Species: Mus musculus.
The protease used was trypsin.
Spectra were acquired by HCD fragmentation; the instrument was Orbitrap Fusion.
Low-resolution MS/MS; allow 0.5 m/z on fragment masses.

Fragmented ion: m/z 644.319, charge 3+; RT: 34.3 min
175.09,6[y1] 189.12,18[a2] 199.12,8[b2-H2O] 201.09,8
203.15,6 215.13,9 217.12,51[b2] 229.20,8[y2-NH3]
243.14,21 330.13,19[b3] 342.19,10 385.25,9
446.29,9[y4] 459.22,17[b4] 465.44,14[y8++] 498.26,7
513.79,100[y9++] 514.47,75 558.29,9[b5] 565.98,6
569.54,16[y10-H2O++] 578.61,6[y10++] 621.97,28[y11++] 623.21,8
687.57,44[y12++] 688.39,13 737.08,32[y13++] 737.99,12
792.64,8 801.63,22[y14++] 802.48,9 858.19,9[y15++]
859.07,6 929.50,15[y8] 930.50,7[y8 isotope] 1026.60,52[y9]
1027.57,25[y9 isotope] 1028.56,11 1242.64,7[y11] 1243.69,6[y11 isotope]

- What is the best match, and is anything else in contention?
  SEIEVMSEPPEEKVTAR
Confidence: near certain
Next best: -